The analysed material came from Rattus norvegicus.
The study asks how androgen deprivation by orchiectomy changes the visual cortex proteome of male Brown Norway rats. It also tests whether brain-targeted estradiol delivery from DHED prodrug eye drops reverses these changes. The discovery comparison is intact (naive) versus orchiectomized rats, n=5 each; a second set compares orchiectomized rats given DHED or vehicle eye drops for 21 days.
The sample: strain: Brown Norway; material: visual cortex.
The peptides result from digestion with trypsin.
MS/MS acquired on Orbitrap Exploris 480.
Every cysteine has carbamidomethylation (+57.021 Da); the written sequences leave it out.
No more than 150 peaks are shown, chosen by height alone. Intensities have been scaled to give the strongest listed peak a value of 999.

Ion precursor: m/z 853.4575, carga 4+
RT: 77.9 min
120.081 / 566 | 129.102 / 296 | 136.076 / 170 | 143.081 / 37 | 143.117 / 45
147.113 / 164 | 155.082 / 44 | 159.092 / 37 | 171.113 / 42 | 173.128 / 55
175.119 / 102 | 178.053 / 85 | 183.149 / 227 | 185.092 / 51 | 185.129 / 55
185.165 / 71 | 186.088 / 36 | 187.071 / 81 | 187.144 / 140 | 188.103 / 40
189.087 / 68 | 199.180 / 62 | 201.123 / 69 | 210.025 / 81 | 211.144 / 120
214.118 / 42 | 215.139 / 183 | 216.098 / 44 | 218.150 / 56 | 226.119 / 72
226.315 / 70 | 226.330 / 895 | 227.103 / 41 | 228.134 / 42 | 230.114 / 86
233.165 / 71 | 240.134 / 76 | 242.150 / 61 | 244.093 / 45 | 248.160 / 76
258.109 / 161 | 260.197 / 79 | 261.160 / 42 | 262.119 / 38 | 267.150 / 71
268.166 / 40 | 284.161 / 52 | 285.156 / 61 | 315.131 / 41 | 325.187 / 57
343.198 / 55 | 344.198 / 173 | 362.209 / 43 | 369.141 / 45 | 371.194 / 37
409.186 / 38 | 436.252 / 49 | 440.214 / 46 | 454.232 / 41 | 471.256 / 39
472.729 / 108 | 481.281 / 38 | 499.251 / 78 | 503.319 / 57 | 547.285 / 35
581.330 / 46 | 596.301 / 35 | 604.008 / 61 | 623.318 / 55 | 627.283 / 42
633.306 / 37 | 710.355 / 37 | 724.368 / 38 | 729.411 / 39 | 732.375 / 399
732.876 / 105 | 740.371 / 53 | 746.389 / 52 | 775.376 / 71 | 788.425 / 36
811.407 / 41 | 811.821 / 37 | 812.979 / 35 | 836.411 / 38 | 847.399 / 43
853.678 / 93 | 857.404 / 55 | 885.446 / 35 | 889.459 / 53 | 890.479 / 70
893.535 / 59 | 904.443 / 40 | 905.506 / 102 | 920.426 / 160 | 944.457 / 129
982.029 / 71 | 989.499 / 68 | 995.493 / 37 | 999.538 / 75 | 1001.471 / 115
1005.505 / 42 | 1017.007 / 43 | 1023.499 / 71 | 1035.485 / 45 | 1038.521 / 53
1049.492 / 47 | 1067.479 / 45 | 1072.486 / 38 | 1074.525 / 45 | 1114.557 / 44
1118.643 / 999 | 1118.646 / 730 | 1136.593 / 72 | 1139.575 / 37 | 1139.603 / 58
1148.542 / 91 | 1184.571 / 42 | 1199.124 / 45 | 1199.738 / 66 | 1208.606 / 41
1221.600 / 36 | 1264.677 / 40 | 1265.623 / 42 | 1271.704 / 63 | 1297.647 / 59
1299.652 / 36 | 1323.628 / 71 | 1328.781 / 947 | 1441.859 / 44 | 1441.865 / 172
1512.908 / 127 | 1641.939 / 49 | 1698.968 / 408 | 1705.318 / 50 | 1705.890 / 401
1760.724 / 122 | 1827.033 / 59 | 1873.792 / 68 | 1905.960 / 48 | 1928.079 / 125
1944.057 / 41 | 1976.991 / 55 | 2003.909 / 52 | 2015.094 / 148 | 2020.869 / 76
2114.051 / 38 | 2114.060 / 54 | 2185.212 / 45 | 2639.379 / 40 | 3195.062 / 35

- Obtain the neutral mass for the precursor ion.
  (m/z − 1.00728) × 4 = 3409.801 Da.

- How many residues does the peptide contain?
  33 residues long.

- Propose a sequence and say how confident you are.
  LTFFNSTLNTSGLSTQGEALPIPGAHRPGVVTK (secure, 99%)

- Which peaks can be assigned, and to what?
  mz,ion
147.113,y1 +K
248.160,y2 +T
503.319,y5 +GVV
893.535,y8 +HRP
1118.643,y11 +PGA
1328.781,y13 +PI
1441.865,y14 +L
1512.908,y15 +A
1641.939,y16 +E
1698.968,y17 +G
1827.033,y18 +Q
1928.079,y19 +T
2015.094,y20 +S
2185.212,y22 +GL
215.139,b2 +LT
362.209,b3 +F
623.318,b5 +FN
710.355,b6 +S
811.407,b7 +T
1038.521,b9 +LN
1139.575,b10 +T
129.102,y1-H2O
905.506,y18-NH3^2
999.538,y20-NH3^2
344.198,b3-H2O
1208.606,b11-H2O
1265.623,b12-H2O
187.144,a2
226.119,internal-PGA
258.109,internal-GEA
268.166,internal-IPG
315.131,internal-QGE
371.194,internal-GEAL
409.186,internal-FFN
120.081,Imm-F
Probably mixed in: LFPGGLDQKDM(ox)HGDSEYNIMFGPDICGPGTK, 4+, precursor 853.89. Ions: b2 261.160, y7 732.375, y8 847.399, y9 944.457, y10 1001.471, y11 1148.542, b18 2020.869